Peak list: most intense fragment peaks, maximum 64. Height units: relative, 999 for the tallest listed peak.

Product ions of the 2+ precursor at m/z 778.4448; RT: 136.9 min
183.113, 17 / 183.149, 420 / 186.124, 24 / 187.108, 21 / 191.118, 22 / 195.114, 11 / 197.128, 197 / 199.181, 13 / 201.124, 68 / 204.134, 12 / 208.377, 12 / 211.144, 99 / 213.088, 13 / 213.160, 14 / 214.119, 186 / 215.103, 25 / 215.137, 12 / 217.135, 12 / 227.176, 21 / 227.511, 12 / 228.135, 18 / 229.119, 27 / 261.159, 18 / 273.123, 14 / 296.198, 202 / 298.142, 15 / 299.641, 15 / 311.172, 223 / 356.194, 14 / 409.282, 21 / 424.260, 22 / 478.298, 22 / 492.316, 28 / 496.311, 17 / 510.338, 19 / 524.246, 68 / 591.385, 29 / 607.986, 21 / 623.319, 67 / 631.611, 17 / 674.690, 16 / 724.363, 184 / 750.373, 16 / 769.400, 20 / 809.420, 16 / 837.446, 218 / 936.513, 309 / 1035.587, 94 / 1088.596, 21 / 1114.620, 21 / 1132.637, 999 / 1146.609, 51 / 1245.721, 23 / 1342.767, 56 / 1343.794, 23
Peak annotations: 524.246 y4; 623.319 y5; 724.363 y6; 837.446 y7; 936.513 y8; 1035.587 y9; 1132.637 y10; 1245.721 y11; 1342.767 y12; 214.119 b2; 311.172 b3; 424.260 b4; 273.123 y2-NH3; 1114.620 y10-H2O; 186.124 a2; 183.113 int(TV-H2O); 183.149 int(LP-CO); 197.128 int(PV); 201.124 int(TV); 211.144 int(LP); 213.160 int(VI); 215.137 int(IT); 296.198 int(PVV); 409.282 int(IPVV)
Sequence: [+43.0058]-GLPIPVVITVYADR
Confidence: good
Not ruled out: none
Formula: C72H118N18O20
Calculated mass: 1554.8770 Da
Error: -1.2 ppm
Explained intensity: 86%
Bond coverage: 9 of 13
Neutral mass: 1554.875 Da
Order taken from the database: G1-L2, Y11-R14

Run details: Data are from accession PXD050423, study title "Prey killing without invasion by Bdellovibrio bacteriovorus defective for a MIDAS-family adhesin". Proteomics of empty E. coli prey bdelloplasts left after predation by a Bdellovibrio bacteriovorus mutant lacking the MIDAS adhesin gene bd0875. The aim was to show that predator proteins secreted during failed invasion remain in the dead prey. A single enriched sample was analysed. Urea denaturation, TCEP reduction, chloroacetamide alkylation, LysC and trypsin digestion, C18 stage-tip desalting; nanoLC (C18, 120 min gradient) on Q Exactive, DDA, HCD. Recorded for this sample: organism: Escherichia coli prey with Bdellovibrio bacteriovorus predator; strain: B. bacteriovorus HD100 Δbd0875 on E. coli S17-1; material: empty bdelloplasts enriched by Percoll gradient; genotype: predator deletion of bd0875 (MIDAS adhesin). Peptides were produced with trypsin as the protease. Spectra were acquired by HCD fragmentation; the instrument was Q Exactive.